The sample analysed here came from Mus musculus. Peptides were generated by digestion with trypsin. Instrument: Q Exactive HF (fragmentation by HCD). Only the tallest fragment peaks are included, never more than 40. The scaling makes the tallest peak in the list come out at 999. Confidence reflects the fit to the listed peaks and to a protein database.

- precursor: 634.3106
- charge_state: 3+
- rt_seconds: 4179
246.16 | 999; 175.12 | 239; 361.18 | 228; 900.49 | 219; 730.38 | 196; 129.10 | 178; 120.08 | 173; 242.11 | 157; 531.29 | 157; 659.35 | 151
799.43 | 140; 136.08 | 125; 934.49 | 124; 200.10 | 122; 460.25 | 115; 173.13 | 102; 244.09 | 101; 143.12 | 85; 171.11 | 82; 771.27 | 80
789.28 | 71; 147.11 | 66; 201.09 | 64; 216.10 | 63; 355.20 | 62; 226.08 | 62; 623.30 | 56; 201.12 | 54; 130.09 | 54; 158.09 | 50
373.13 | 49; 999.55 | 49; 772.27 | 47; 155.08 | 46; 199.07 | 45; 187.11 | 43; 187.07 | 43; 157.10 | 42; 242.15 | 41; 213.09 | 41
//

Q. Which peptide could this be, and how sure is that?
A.
1. NEEDATELVGLAQAVN(deam)AR (99%)

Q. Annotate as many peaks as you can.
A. y2 (246.16), y1 (175.12), y3 (361.18), y9 (900.49), y7 (730.38), internal-VG-CO (129.10), y5 (531.29), y6 (659.35), internal-AQ (200.10), y4 (460.25), b2 (244.09), internal-GL-CO (143.12), internal-GL (171.11), b7-H2O (771.27), a2 (216.10), b2-H2O (226.08), y1-NH3 (158.09), b3 (373.13), y10 (999.55), b7-NH3 (772.27), internal-DA (187.07), internal-VG (157.10), internal-GLA (242.15)

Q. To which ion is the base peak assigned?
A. That's y2 at m/z 246.16, in other words the last 2 residues (AR), charge 1+.

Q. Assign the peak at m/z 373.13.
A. For m/z 373.13, the assignment is b3: the first 3 residues (NEE), charge 1+.

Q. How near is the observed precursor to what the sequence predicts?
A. The computed m/z is 634.3131; the error is therefore -3.9 ppm.

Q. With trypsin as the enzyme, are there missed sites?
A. No site was missed.